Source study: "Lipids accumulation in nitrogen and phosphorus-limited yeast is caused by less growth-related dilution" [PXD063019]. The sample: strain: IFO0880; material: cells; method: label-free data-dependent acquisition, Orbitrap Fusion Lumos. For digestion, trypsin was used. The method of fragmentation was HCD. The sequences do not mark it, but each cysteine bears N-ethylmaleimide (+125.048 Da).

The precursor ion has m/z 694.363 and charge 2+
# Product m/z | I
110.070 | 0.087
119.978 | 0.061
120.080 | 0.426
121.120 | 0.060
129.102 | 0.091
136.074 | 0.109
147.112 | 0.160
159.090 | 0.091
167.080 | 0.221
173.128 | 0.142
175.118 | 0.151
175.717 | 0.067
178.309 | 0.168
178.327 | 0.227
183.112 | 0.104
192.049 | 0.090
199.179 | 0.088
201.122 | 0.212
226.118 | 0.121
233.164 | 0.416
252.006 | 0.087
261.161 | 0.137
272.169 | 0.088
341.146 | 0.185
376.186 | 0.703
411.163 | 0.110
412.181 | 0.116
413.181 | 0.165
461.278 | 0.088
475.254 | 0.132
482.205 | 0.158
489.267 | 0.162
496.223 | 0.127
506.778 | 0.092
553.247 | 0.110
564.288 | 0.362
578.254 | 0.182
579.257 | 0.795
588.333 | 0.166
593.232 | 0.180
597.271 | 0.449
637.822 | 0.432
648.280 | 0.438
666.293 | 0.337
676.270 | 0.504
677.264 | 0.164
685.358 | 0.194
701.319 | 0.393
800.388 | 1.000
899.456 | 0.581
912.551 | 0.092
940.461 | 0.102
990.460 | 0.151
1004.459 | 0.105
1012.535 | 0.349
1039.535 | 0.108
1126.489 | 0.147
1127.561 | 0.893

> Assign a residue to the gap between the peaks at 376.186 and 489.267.
The distance between the peaks is 113.081, which fits the residue mass of leucine or isoleucine (L/I), 113.084.

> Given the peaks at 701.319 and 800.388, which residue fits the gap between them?
A gap of 99.069 fits valine (V), residue mass 99.068.

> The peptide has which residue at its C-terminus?
Residue: lysine (K).

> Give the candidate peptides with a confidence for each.
1. LFDLVVNHTSDK, 0.99

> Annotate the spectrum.
- immonium H, 110.070
- immonium F, 120.080
- y1-H2O, 129.102
- y1, 147.112
- a2, 233.164
- b2, 261.161
- b3, 376.186
- a4, 461.278
- int. FDLV, 475.254
- b4, 489.267
- y9²⁺, 506.778
- y10²⁺, 564.288
- b5, 588.333
- y11²⁺, 637.822
- p-H2O²⁺, 685.358
- y6, 701.319
- y7, 800.388
- y8, 899.456
- y9, 1012.535
- y10, 1127.561

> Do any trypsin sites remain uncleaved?
Missed sites: 0.

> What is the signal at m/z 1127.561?
The signal at m/z 1127.561 is annotated y10: the last 10 residues (DLVVNHTSDK), charge 1+.

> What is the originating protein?
Glycoside hydrolase superfamily (AAT19DRAFT_9135, A0A2T0AJ65, Rhodotorula toruloides), residues 106 to 117 (shared; other genes: 3).

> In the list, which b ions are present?
b2, b3, b4 and b5.